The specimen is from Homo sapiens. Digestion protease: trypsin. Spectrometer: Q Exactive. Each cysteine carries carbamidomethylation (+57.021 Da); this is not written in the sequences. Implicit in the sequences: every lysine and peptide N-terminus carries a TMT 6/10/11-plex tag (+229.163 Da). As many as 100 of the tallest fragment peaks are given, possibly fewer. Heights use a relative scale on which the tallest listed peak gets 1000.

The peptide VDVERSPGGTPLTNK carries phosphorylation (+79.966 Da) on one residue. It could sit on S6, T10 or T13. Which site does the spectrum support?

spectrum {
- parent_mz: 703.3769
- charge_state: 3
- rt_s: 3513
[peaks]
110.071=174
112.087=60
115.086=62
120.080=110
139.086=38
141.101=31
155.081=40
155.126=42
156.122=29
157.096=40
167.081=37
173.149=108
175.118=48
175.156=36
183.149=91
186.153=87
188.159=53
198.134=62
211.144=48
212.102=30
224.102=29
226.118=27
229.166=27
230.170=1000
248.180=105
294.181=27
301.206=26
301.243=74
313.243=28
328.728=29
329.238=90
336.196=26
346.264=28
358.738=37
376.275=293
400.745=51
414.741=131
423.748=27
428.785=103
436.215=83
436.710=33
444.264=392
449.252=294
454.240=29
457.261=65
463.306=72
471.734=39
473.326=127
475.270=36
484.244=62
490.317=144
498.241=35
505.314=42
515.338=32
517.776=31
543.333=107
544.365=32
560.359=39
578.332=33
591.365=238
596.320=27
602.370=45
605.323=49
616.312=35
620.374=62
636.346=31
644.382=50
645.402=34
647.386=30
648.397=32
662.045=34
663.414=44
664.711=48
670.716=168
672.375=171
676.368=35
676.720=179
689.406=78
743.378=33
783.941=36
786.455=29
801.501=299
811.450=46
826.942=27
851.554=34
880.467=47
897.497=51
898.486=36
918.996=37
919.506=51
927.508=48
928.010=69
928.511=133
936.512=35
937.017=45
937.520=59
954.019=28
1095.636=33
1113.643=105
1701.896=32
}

S6 carries the modification: VDVERS(ph)PGGTPLTNK. The fragment evidence, b6++ at 498.241 and y9 at 1113.643, agrees with S6 but not with T10. y3 at 591.365, y5 at 801.501 and y9 at 1113.643 can be matched with the modification on S6, but not with it on T13.

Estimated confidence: 0.99
What each peak is:
112.087 → imm(R-NH3)
212.102 → internal PGG
230.170 → tag ion
301.243 → a1
329.238 → b1
376.275 → y1
414.741 → b5++
444.264 → b2
449.252 → b6-H3PO4++
490.317 → y2
498.241 → b6++
515.338 → a3
543.333 → b3
591.365 → y3
605.323 → b10-H3PO4++
644.382 → a4
670.716 → p-H3PO4+++
672.375 → b4
783.941 → y13-H3PO4++
801.501 → y5
811.450 → b5-NH3
897.497 → b6-H3PO4
1095.636 → y9-H2O
1113.643 → y9